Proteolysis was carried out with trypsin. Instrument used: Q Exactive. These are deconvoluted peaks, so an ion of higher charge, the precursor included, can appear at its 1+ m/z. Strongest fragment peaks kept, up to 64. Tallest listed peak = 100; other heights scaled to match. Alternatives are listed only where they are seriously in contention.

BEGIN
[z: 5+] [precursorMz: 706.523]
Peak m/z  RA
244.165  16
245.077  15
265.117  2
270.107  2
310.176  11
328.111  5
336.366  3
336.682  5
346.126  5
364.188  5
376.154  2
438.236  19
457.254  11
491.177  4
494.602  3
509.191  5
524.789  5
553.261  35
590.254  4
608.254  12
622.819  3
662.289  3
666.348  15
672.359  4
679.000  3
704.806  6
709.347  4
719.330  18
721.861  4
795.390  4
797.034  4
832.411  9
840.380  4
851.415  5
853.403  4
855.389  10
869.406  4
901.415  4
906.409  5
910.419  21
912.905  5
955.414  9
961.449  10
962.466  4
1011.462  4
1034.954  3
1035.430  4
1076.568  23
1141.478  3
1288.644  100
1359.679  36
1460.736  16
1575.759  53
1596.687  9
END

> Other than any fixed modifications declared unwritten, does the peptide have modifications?
Yes (deamidation on N26).

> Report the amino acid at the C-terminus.
K, lysine.

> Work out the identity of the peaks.
y2 at 310.176, y4 at 438.236, y5 at 553.261, y6 at 666.348, y7 at 795.390, y9 at 1011.462, y12++ at 704.806, y14 at 1596.687, y15++ at 855.389, y16++ at 912.905, b5 at 672.359, b5++ at 336.682, b7++ at 457.254, b8 at 1076.568, b10 at 1288.644, b11 at 1359.679, b12 at 1460.736, b13 at 1575.759, b15++ at 910.419, b20+++ at 797.034, y3-NH3 at 364.188, y8-H2O at 906.409, b12-H2O++ at 721.861, b15-H2O++ at 901.415, int(DE) at 245.077, int(TDE) at 346.126, int(YPD) at 376.154

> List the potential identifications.
FRRPDIQYPDATDEDITSHMESEELN[Deamidated]GAYK, very strong

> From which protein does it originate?
Osteopontin (SPP1, P10451), residues 174 to 203.